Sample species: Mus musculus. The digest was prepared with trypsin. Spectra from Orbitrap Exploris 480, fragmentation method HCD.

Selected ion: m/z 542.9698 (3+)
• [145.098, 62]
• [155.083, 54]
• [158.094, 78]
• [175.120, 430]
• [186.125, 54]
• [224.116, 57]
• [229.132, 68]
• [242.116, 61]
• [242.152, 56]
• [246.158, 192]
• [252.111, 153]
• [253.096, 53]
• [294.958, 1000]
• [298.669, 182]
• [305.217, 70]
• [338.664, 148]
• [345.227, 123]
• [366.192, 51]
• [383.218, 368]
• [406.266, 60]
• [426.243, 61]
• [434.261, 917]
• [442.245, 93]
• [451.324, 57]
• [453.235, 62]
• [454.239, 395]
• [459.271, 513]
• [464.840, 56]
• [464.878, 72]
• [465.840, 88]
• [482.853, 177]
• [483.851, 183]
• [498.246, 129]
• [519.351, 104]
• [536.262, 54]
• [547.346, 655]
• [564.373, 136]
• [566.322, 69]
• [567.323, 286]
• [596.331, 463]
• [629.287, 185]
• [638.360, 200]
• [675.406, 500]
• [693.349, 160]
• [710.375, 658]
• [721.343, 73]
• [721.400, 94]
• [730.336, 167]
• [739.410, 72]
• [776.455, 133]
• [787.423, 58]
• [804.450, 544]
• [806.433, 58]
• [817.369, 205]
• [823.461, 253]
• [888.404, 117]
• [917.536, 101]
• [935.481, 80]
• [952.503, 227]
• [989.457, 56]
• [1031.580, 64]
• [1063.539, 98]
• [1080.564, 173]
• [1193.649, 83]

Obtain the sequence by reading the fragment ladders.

Precursor (3+) at m/z 542.9698: neutral mass 1625.888 Da.

Starting from water plus a proton (19.018), the y series reads from the C-terminus:
y1 175.120: +156.102 = R
y2 246.158: +71.038 = A
y3 345.227: +99.069 = V
y4 459.271: +114.044 = N
y5 596.331: +137.060 = H
y6 710.375: +114.044 = N
y7 823.461: +113.086 = L/I
y8 952.503: +129.042 = E
y9 1080.564: +128.061 = Q
y10 1193.649: +113.085 = L/I
Interval from the last y ion to the full peptide (MH+): 433.25 = E with the terminal +304.21

The b ions, taken from the N-terminus, build up from a proton (1.007):
b1 434.261: +433.254 = E with the terminal +304.21
b2 547.346: +113.085 = L/I
b3 675.406: +128.060 = Q
b4 804.450: +129.044 = E
b5 917.536: +113.086 = L/I
b6 1031.580: +114.044 = N

Calculated mass 1625.881 Da; matched peptide (tmtpro)-EIQEINHNVAR. The steps do not tell L from I, so the letters chosen there are not shown by the ladders.

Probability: 0.90
Assigned peaks:
158.094	y1-NH3
175.120	y1
224.116	internal NH-CO
229.132	y2-NH3
242.152	internal IQ
246.158	y2
252.111	internal NH
298.669	y5^2+
305.217	whole tag
345.227	y3
406.266	a1
434.261	b1
442.245	y4-NH3
459.271	y4
519.351	a2
547.346	b2
596.331	y5
675.406	b3
693.349	y6-NH3
710.375	y6
776.455	a4
787.423	b4-NH3
804.450	b4
806.433	y7-NH3
823.461	y7
917.536	b5
935.481	y8-NH3
952.503	y8
1031.580	b6
1063.539	y9-NH3
1080.564	y9
1193.649	y10